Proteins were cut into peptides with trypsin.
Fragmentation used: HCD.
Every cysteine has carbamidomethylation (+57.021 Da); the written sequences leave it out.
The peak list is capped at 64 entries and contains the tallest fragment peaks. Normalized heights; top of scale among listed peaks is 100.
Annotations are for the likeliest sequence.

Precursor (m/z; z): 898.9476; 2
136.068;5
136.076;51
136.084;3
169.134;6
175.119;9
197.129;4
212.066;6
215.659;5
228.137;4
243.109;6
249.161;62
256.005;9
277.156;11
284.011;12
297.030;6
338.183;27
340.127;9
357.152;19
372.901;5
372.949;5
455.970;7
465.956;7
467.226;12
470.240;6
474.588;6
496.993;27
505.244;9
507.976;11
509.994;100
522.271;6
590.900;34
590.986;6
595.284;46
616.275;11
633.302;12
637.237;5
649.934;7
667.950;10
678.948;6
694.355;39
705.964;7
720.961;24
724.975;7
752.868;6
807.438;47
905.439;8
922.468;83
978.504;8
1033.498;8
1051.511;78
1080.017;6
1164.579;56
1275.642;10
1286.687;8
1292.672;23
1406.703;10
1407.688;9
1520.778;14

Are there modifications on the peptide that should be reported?
Yes. Modification entry: deamidation on N8.

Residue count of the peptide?
Number of residues: 14.

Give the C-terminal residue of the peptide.
Residue: arginine (R).

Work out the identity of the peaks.
175.119 -> y1 +R, 338.183 -> y2 +Y, 467.226 -> y3 +E, 595.284 -> y4 +Q, 694.355 -> y5 +V, 807.438 -> y6 +L, 922.468 -> y7 +N(deam), 1051.511 -> y8 +E, 1164.579 -> y9 +L, 1406.703 -> y11 +NQ, 277.156 -> b2 +YI, 505.244 -> b4 +NN, 633.302 -> b5 +Q, 905.439 -> y7-NH3, 1033.498 -> y8-H2O, 1275.642 -> y10-NH3, 616.275 -> b5-NH3, 249.161 -> a2, 228.137 -> internal IN, 243.109 -> internal NQ, 357.152 -> internal NNQ, 470.240 -> internal INNQ, 136.076 -> Y immonium

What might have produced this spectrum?
YINNQLEN(deam)LVQEYR [99%]

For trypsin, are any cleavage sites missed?
No.

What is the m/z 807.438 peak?
m/z 807.438: y6, the last 6 residues (LVQEYR), charge 1+.

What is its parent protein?
Intraflagellar transport protein 57 homolog (IFT57, Q9NWB7), residues 306 to 319.

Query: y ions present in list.
y1, y2, y3, y4, y5, y6, y7, y8, y9 and y11.